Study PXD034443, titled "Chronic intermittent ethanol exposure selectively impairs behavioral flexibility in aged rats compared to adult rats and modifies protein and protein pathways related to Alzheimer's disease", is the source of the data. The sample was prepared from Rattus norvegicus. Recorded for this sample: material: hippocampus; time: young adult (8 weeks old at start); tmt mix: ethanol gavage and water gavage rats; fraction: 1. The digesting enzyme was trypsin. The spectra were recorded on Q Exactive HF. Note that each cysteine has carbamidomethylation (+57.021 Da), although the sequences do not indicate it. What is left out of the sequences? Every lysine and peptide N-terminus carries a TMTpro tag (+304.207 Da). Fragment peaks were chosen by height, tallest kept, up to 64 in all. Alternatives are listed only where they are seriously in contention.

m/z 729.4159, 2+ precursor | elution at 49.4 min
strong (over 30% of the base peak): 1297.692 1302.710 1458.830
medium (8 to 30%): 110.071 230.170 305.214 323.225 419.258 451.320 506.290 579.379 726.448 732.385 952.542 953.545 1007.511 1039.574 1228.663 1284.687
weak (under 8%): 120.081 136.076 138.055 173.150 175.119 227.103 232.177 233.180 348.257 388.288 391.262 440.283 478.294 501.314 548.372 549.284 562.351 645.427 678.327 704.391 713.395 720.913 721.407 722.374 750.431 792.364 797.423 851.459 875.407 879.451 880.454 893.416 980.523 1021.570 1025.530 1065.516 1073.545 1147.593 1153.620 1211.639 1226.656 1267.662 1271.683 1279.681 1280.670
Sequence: NSPEFQK
Probability correct: 98%
Other possibilities: none in contention
Modifications: only the fixed ones | Monoisotopic mass: 1456.8171 Da | Bonds covered: 5 of 6 | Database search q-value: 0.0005 | Residues the ladder does not order: P3-E4
Peak annotations: 120.081 is F immonium; 305.214 is cleaved tag; 391.262 is a1; 419.258 is b1; 451.320 is y1; 478.294 is a2; 506.290 is b2; 562.351 is y2-NH3; 579.379 is y2; 704.391 is a4; 726.448 is y3; 732.385 is b4; 851.459 is a5; 879.451 is b5; 952.542 is y5; 1007.511 is b6; 1021.570 is y6-H2O; 1039.574 is y6